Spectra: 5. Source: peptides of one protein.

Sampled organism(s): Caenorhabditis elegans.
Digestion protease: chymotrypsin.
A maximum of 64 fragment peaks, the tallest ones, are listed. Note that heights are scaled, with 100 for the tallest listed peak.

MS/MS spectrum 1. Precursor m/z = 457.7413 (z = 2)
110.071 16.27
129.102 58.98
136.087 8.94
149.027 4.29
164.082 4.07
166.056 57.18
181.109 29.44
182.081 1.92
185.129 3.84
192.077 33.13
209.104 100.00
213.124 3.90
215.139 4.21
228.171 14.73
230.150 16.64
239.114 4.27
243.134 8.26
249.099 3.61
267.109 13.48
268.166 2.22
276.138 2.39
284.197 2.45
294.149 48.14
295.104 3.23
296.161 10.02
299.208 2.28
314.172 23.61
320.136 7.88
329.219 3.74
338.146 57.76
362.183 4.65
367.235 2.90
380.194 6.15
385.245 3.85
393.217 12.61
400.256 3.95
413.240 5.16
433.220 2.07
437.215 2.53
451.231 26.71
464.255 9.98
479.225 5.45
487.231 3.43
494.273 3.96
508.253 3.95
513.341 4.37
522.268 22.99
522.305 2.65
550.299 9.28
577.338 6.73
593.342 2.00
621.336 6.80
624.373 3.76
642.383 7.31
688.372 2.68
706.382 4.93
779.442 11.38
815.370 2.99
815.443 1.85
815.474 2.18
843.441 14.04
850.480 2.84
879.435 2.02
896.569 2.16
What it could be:
#1 AHEIAVKM[Oxidation] [firm, 99%]
Annotated peaks:
| m/z | ion |
|---|---|
| 166.056 | y1 |
| 294.149 | y2 |
| 393.217 | y3 |
| 464.255 | y4 |
| 577.338 | y5 |
| 706.382 | y6 |
| 843.441 | y7 |
| 209.104 | b2 |
| 338.146 | b3 |
| 451.231 | b4 |
| 522.268 | b5 |
| 621.336 | b6 |
| 230.150 | y2-CH4SO |
| 276.138 | y2-H2O |
| 329.219 | y3-CH4SO |
| 400.256 | y4-CH4SO |
| 513.341 | y5-CH4SO |
| 642.383 | y6-CH4SO |
| 688.372 | y6-H2O |
| 779.442 | y7-CH4SO |
| 320.136 | b3-H2O |
| 433.220 | b4-H2O |
| 181.109 | a2 |
| 494.273 | a5 |
| 593.342 | a6 |
| 185.129 | internal IA |
| 215.139 | internal EI-CO |
| 228.171 | internal VK |
| 239.114 | internal HE-CO |
| 243.134 | internal EI |
| 249.099 | internal HE-H2O |
| 267.109 | internal HE |
| 284.197 | internal IAV |
| 296.161 | internal EIA-H2O |
| 299.208 | internal AVK |
| 314.172 | internal EIA |
| 362.183 | internal HEI-H2O |
| 380.194 | internal HEI |
| 413.240 | internal EIAV |
| 110.071 | immonium H |

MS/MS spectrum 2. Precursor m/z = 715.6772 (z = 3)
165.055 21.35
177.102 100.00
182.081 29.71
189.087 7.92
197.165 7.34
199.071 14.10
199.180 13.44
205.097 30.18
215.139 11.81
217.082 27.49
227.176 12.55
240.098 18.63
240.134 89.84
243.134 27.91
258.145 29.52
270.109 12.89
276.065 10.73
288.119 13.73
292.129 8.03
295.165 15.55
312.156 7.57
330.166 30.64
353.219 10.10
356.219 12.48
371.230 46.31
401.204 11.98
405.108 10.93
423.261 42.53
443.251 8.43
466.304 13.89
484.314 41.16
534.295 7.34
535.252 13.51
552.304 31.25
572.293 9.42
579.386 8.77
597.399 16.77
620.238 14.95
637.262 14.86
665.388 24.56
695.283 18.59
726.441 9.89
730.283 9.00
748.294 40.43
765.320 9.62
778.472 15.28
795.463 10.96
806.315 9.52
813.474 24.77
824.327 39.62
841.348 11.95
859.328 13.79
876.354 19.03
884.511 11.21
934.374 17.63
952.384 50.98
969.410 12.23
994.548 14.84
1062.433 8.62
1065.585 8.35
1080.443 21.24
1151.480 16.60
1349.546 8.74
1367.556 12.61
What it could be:
#1 GFSKDC[Carbamidomethyl]EQQASEIIEKLY [firm, 99%]
Annotated peaks:
| m/z | ion |
|---|---|
| 182.081 | y1 |
| 295.165 | y2 |
| 423.261 | y3 |
| 552.304 | y4 |
| 665.388 | y5 |
| 778.472 | y6 |
| 994.548 | y8 |
| 1065.585 | y9 |
| 205.097 | b2 |
| 292.129 | b3 |
| 535.252 | b5 |
| 695.283 | b6 |
| 824.327 | b7 |
| 952.384 | b8 |
| 1080.443 | b9 |
| 1151.480 | b10 |
| 1367.556 | b12 |
| 534.295 | y4-H2O |
| 806.315 | b7-H2O |
| 934.374 | b8-H2O |
| 1062.433 | b9-H2O |
| 1349.546 | b12-H2O |
| 177.102 | a2 |
| 189.087 | internal SE-CO |
| 199.071 | internal SE-H2O |
| 199.180 | internal II-CO |
| 215.139 | internal EI-CO |
| 217.082 | internal SE |
| 227.176 | internal II |
| 240.134 | internal EK-H2O |
| 243.134 | internal EI |
| 258.145 | internal EK |
| 270.109 | internal ASE-H2O |
| 276.065 | internal DC[Carbamidomethyl] |
| 288.119 | internal ASE |
| 312.156 | internal SEI-H2O |
| 330.166 | internal SEI |
| 353.219 | internal IEK-H2O |
| 356.219 | internal EII |
| 371.230 | internal IEK |
| 401.204 | internal ASEI |
| 405.108 | internal DC[Carbamidomethyl]E |
| 443.251 | internal SEII |
| 484.314 | internal IIEK |

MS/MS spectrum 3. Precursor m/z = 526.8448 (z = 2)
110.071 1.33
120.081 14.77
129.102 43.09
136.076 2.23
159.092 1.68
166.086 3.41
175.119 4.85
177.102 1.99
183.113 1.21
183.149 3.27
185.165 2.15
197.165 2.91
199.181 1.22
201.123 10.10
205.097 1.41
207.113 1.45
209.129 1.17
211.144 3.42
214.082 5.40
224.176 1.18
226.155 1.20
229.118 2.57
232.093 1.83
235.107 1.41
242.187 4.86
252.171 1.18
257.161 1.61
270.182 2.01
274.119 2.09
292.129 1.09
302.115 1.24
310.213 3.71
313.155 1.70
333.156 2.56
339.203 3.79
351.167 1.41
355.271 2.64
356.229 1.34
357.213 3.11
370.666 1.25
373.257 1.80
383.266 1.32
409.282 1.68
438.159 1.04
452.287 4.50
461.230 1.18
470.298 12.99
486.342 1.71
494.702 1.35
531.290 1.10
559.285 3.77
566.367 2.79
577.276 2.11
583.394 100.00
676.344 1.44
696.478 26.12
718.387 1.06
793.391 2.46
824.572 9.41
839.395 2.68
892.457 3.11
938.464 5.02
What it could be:
#1 DLKIPIVVR [firm, 99%]
Annotated peaks:
| m/z | ion |
|---|---|
| 175.119 | y1 |
| 373.257 | y3 |
| 486.342 | y4 |
| 583.394 | y5 |
| 696.478 | y6 |
| 824.572 | y7 |
| 229.118 | b2 |
| 357.213 | b3 |
| 470.298 | b4 |
| 257.161 | y2-NH3 |
| 356.229 | y3-NH3 |
| 566.367 | y5-NH3 |
| 339.203 | b3-H2O |
| 452.287 | b4-H2O |
| 201.123 | a2 |
| 183.149 | internal IP-CO |
| 211.144 | internal IP |
| 242.187 | internal LK |
| 310.213 | internal PIV |
| 355.271 | internal LKI |
| 409.282 | internal PIVV |

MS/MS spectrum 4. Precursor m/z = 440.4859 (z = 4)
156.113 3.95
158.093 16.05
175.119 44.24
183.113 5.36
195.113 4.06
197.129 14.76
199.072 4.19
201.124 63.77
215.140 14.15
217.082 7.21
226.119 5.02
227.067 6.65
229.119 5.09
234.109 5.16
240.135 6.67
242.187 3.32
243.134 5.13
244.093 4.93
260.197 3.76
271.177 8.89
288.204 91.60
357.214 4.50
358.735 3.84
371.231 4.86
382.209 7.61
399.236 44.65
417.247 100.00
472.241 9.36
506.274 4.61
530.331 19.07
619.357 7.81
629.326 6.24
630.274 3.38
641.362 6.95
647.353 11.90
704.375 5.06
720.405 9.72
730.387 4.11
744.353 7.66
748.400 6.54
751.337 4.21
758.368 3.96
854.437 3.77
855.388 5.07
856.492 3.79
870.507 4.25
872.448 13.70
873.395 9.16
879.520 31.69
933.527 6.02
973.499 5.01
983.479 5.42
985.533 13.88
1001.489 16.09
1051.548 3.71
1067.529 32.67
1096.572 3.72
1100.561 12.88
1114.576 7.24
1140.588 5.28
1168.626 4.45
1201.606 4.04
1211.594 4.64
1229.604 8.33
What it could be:
#1 DLKDKKQEDELEIR [firm, 99%]
Annotated peaks:
| m/z | ion |
|---|---|
| 175.119 | y1 |
| 288.204 | y2 |
| 417.247 | y3 |
| 530.331 | y4 |
| 229.119 | b2 |
| 357.214 | b3 |
| 472.241 | b4 |
| 856.492 | b7 |
| 985.533 | b8 |
| 1100.561 | b9 |
| 1229.604 | b10 |
| 158.093 | y1-NH3 |
| 271.177 | y2-NH3 |
| 399.236 | y3-H2O |
| 641.362 | y5-H2O |
| 1211.594 | b10-H2O |
| 201.124 | a2 |
| 1201.606 | a10 |
| 215.140 | internal EL-CO |
| 242.187 | internal LK |
| 243.134 | internal EL |

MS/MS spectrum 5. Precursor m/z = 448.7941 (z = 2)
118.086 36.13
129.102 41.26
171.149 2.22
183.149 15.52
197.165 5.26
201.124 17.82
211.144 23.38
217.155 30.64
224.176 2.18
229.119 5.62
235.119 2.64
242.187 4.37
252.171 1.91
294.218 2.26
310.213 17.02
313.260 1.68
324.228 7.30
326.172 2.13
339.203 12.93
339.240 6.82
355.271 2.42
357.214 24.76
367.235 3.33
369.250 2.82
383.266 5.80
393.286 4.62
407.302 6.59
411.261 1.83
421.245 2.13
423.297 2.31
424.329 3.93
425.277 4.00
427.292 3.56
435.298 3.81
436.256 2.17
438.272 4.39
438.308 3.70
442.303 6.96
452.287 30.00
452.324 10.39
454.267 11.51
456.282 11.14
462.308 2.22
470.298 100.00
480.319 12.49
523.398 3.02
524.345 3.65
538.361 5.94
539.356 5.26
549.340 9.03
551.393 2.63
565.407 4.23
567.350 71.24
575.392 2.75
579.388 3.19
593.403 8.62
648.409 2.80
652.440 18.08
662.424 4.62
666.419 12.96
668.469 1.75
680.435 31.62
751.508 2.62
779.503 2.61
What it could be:
#1 DLKIPIVV [firm, 99%]
Annotated peaks:
| m/z | ion |
|---|---|
| 118.086 | y1 |
| 217.155 | y2 |
| 427.292 | y4 |
| 668.469 | y6 |
| 229.119 | b2 |
| 357.214 | b3 |
| 470.298 | b4 |
| 567.350 | b5 |
| 680.435 | b6 |
| 779.503 | b7 |
| 339.203 | b3-H2O |
| 452.287 | b4-H2O |
| 549.340 | b5-H2O |
| 662.424 | b6-H2O |
| 201.124 | a2 |
| 442.303 | a4 |
| 539.356 | a5 |
| 652.440 | a6 |
| 751.508 | a7 |
| 183.149 | internal IP-CO |
| 211.144 | internal IP |
| 242.187 | internal LK |
| 310.213 | internal PIV |
| 324.228 | internal IPI |
| 339.240 | internal KIP |
| 355.271 | internal LKI |
| 423.297 | internal IPIV |
| 452.324 | internal LKIP |

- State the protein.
  Succinate--CoA ligase [ADP-forming] subunit beta, mitochondrial (suca-1, P53588).

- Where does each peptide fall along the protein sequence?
  AHEIAVKM (190-197), GFSKDCEQQASEIIEKLY (198-215), DLKDKKQEDELEIR (261-274), DLKIPIVV (371-378), DLKIPIVVR (371-379).

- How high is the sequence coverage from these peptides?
  Together they cover 49 out of 435 residues (11%).